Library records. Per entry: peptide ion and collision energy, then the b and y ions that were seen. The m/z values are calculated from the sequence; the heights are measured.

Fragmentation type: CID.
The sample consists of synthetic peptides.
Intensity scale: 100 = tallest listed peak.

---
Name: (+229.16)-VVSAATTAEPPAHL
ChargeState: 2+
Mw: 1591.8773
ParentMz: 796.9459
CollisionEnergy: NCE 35
mzs: [269.161, 329.239, 428.307, 437.251, 515.339, 534.303, 586.376, 657.413, 663.346, 731.399, 734.383, 758.461, 835.431, 859.509, 930.546, 936.479, 1007.516, 1059.588, 1078.553, 1156.641, 1165.585, 1264.653, 1324.731]
intensities: [5, 3, 3, 5, 3, 74, 5, 9, 2, 32, 2, 7, 1, 6, 10, 2, 2, 100, 1, 4, 3, 3, 5]
label: ["y2", "b1", "b2", "y4", "b3", "y5", "b4", "b5", "y6", "b13(2+)", "y7", "b6", "y8", "b7", "b8", "y9", "y10", "b9", "y11", "b10", "y12", "y13", "b12"]

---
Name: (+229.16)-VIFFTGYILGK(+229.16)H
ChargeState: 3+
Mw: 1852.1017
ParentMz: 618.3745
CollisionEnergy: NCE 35
mzs: [257.171, 285.682, 329.239, 342.224, 398.766, 442.323, 480.297, 508.808, 513.335, 559.332, 570.356, 589.391, 683.440, 706.400, 736.460, 762.942, 796.524, 837.507, 849.523, 894.529, 1016.609, 1057.592, 1170.676, 1283.760]
intensities: [1, 8, 2, 18, 6, 4, 3, 8, 10, 4, 58, 19, 35, 2, 8, 4, 9, 6, 100, 38, 1, 29, 11, 3]
label: ["y2(2+)", "y3(2+)", "b1", "y4(2+)", "y5(2+)", "b2", "y6(2+)", "y7(2+)", "y2", "y8(2+)", "y3", "b3", "y4", "y10(2+)", "b4", "y11(2+)", "y5", "b5", "b11(2+)", "b6", "y7", "b7", "b8", "b9"]

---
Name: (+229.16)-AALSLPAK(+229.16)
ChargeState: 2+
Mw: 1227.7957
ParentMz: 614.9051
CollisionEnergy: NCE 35
mzs: [301.207, 372.244, 376.276, 447.313, 485.328, 544.366, 572.361, 657.450, 685.445, 744.482, 782.497, 853.534, 857.566, 928.603]
intensities: [14, 20, 17, 3, 28, 100, 33, 21, 47, 37, 1, 6, 13, 13]
label: ["b1", "b2", "y1", "y2", "b3", "y3", "b4", "y4", "b5", "y5", "b6", "b7", "y6", "y7"]

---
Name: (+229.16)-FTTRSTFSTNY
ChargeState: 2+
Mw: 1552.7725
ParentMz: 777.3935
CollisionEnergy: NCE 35
mzs: [296.124, 377.239, 397.172, 411.737, 462.261, 478.286, 535.795, 579.334, 629.835, 631.272, 686.857, 735.435, 822.467, 923.515, 975.453, 1070.583, 1076.501, 1157.615, 1177.548, 1258.663]
intensities: [2, 5, 1, 1, 1, 2, 4, 7, 9, 1, 100, 3, 1, 2, 2, 4, 3, 3, 10, 3]
label: ["y2", "b1", "y3", "b5(2+)", "b6(2+)", "b2", "b7(2+)", "b3", "b9(2+)", "y5", "b10(2+)", "b4", "b5", "b6", "y8", "b7", "y9", "b8", "y10", "b9"]

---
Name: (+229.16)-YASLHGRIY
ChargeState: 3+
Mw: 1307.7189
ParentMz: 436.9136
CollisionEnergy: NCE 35
mzs: [182.081, 295.165, 323.177, 379.719, 393.234, 401.226, 423.235, 451.266, 464.271, 507.788, 508.288, 551.303, 564.330, 645.347, 664.387, 758.431]
intensities: [5, 1, 100, 8, 7, 28, 4, 3, 6, 7, 97, 40, 20, 36, 62, 1]
label: ["y1", "y2", "y5(2+)", "y6(2+)", "b1", "b5(2+)", "y7(2+)", "y3", "b2", "b7(2+)", "y4", "b3", "b8(2+)", "y5", "b4", "y6"]

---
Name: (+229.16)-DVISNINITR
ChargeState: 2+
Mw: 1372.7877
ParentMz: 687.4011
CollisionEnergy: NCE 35
mzs: [276.167, 345.197, 389.251, 444.266, 503.294, 557.350, 616.378, 644.382, 730.421, 758.425, 817.453, 871.509, 930.537, 985.552, 1029.605, 1098.636, 1199.683]
intensities: [7, 92, 5, 73, 15, 69, 18, 25, 25, 58, 94, 50, 100, 67, 96, 38, 26]
label: ["y2", "b1", "y3", "b2", "y4", "b3", "y5", "b4", "y6", "b5", "y7", "b6", "y8", "b7", "y9", "b8", "b9"]

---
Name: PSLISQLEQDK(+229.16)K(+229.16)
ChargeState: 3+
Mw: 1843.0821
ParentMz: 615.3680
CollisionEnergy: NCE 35
mzs: [298.176, 367.270, 376.276, 411.260, 424.784, 488.813, 498.292, 553.335, 626.351, 673.906, 717.422, 733.534, 734.914, 739.435, 773.964, 830.506, 868.477, 874.022, 1111.563]
intensities: [9, 13, 8, 10, 7, 17, 4, 24, 2, 11, 100, 2, 10, 4, 19, 19, 2, 13, 1]
label: ["b3", "y2(2+)", "y1", "b4", "y3(2+)", "y4(2+)", "b5", "y5(2+)", "b6", "y7(2+)", "y8(2+)", "y2", "b11(2+)", "b7", "y9(2+)", "y10(2+)", "b8", "y11(2+)", "b10"]

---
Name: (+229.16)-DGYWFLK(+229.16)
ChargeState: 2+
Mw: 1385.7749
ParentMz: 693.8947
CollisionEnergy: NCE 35
mzs: [345.197, 376.276, 402.219, 489.360, 565.282, 636.428, 751.361, 822.508, 898.430, 985.571, 1011.514, 1042.592]
intensities: [78, 95, 25, 88, 96, 99, 67, 100, 73, 19, 59, 85]
label: ["b1", "y1", "b2", "y2", "b3", "y3", "b4", "y4", "b5", "y5", "b6", "y6"]

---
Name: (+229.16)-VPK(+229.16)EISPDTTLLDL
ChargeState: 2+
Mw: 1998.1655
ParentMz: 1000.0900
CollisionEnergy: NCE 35
mzs: [329.239, 662.897, 713.421, 763.945, 783.549, 820.487, 835.974, 877.029, 887.472, 912.592, 934.543, 974.504, 1025.676, 1112.708, 1324.788, 1425.835, 1670.941]
intensities: [6, 39, 6, 26, 2, 51, 1, 39, 4, 7, 100, 2, 7, 13, 4, 2, 13]
label: ["b1", "b8(2+)", "b9(2+)", "b10(2+)", "b3", "b11(2+)", "y13(2+)", "b12(2+)", "y8", "b4", "b13(2+)", "y9", "b5", "b6", "b8", "b9", "y13"]

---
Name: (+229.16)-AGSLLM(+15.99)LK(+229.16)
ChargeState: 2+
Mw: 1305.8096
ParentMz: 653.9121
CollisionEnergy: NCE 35
mzs: [301.207, 358.229, 375.243, 376.276, 445.261, 475.301, 489.360, 558.345, 636.395, 671.429, 749.479, 818.464, 862.563, 931.548, 949.595, 1006.617]
intensities: [36, 12, 10, 100, 26, 3, 51, 80, 49, 58, 47, 34, 18, 44, 30, 52]
label: ["b1", "b2", "y4(2+)", "y1", "b3", "y6(2+)", "y2", "b4", "y3", "b5", "y4", "b6", "y5", "b7", "y6", "y7"]

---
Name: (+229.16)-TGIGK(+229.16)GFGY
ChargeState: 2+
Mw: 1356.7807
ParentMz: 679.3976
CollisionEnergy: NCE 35
mzs: [239.103, 331.218, 386.171, 388.239, 443.193, 458.305, 486.816, 501.323, 514.292, 558.345, 560.350, 588.861, 800.450, 857.472, 915.603, 970.556, 972.624, 1027.577, 1119.693]
intensities: [1, 22, 1, 27, 2, 46, 38, 36, 2, 11, 100, 69, 13, 80, 3, 16, 3, 73, 1]
label: ["y2", "b1", "y3", "b2", "y4", "b5(2+)", "b6(2+)", "b3", "y8(2+)", "b4", "b7(2+)", "b8(2+)", "y5", "y6", "b5", "y7", "b6", "y8", "b7"]

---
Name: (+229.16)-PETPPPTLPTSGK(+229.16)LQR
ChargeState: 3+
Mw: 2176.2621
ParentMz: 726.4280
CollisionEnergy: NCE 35
mzs: [416.262, 456.266, 459.290, 509.814, 557.313, 558.340, 614.882, 654.366, 665.406, 713.933, 751.419, 762.459, 773.519, 810.985, 830.541, 861.509, 881.511, 917.573, 926.031, 938.053, 949.519, 1002.083, 1018.621, 1062.603, 1115.673, 1228.757, 1329.805, 1426.858, 1523.911, 1620.964]
intensities: [4, 32, 3, 2, 59, 63, 11, 4, 2, 10, 1, 27, 3, 100, 7, 34, 5, 7, 1, 3, 10, 23, 8, 16, 49, 3, 1, 7, 6, 3]
label: ["y3", "b2", "y6(2+)", "y7(2+)", "b3", "y8(2+)", "y9(2+)", "b4", "y10(2+)", "y11(2+)", "b5", "y12(2+)", "y4", "y13(2+)", "y5", "y14(2+)", "b13(2+)", "y6", "y15(2+)", "b14(2+)", "b7", "b15(2+)", "y7", "b8", "y8", "y9", "y10", "y11", "y12", "y13"]